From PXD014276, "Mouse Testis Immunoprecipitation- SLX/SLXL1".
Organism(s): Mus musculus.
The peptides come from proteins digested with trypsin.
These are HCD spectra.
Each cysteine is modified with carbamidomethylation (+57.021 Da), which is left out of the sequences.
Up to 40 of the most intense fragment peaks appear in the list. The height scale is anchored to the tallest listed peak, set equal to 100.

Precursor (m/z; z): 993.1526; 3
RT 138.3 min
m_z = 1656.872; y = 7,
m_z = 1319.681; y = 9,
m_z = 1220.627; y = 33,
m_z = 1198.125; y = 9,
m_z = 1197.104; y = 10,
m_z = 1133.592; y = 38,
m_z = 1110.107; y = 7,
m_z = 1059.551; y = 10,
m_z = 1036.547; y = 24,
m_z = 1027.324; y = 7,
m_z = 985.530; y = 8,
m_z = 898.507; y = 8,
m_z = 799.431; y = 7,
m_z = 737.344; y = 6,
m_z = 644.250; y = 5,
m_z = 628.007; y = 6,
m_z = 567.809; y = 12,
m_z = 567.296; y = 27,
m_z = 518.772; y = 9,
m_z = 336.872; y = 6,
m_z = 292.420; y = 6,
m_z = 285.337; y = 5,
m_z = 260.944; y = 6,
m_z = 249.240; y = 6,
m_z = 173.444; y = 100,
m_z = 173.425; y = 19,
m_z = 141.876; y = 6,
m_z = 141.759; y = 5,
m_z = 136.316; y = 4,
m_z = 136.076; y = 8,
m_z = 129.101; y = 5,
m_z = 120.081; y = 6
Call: GCSSAFSYPPQISYLVSPPGVSIASYSR
Estimated confidence: 60%
Could also be: none of these (40%)
Peak identities:
m_z = 1656.872; y = 7; ion = unassigned,
m_z = 1319.681; y = 9; ion = y13,
m_z = 1220.627; y = 33; ion = y12,
m_z = 1198.125; y = 9; ion = unassigned,
m_z = 1197.104; y = 10; ion = unassigned,
m_z = 1133.592; y = 38; ion = y11,
m_z = 1110.107; y = 7; ion = unassigned,
m_z = 1059.551; y = 10; ion = y20²⁺,
m_z = 1036.547; y = 24; ion = y10,
m_z = 1027.324; y = 7; ion = unassigned,
m_z = 985.530; y = 8; ion = unassigned,
m_z = 898.507; y = 8; ion = unassigned,
m_z = 799.431; y = 7; ion = unassigned,
m_z = 737.344; y = 6; ion = unassigned,
m_z = 644.250; y = 5; ion = unassigned,
m_z = 628.007; y = 6; ion = unassigned,
m_z = 567.809; y = 12; ion = unassigned,
m_z = 567.296; y = 27; ion = y11²⁺,
m_z = 518.772; y = 9; ion = y10²⁺,
m_z = 336.872; y = 6; ion = unassigned,
m_z = 292.420; y = 6; ion = unassigned,
m_z = 285.337; y = 5; ion = unassigned,
m_z = 260.944; y = 6; ion = unassigned,
m_z = 249.240; y = 6; ion = unassigned,
m_z = 173.444; y = 100; ion = unassigned,
m_z = 173.425; y = 19; ion = unassigned,
m_z = 141.876; y = 6; ion = unassigned,
m_z = 141.759; y = 5; ion = unassigned,
m_z = 136.316; y = 4; ion = unassigned,
m_z = 136.076; y = 8; ion = imm Y,
m_z = 129.101; y = 5; ion = unassigned,
m_z = 120.081; y = 6; ion = imm F